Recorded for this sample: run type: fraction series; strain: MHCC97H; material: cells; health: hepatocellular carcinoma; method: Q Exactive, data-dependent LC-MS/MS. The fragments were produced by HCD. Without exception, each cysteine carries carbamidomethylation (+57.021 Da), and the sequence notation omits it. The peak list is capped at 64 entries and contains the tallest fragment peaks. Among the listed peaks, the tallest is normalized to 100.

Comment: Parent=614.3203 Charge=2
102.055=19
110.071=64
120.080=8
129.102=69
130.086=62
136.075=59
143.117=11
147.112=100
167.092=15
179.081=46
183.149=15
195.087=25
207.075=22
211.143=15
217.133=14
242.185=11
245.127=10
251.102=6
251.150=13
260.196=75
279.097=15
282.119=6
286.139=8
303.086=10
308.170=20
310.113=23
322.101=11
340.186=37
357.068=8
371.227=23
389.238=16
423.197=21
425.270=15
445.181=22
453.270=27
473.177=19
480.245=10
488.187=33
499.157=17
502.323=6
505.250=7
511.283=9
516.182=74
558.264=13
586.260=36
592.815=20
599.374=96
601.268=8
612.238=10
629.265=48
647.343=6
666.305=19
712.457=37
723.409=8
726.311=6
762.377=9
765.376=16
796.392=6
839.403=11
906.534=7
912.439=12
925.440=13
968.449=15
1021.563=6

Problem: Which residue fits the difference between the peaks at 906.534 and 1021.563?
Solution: A gap of 115.029 fits aspartate (D), residue mass 115.027.

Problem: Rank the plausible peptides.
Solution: {"(carb)-YDGHLPIEIK": 0.99}

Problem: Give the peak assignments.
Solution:
y1 147.11
y2 260.20
y3 389.24
y4 502.32
y5 599.37
y6 712.46
y8 906.53
y9 1021.56
y9^2 511.28
b1 207.08
b2 322.10
b4 516.18
b5 629.27
b6 726.31
b7 839.40
b8 968.45
y1-18 129.10
y1-17 130.09
y2-18 242.19
y3-18 371.23
a1 179.08
a4 488.19
a5 601.27
GH-28 internal 167.09
LP-28 internal 183.15
GH internal 195.09
LP internal 211.14
HL internal 251.15
GHL internal 308.17
DGH internal 310.11
PIE internal 340.19
DGHL internal 423.20
LPIE internal 453.27
imm E 102.06
imm H 110.07
imm Y 136.08

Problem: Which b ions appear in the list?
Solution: b1, b2, b4, b5, b6, b7 and b8.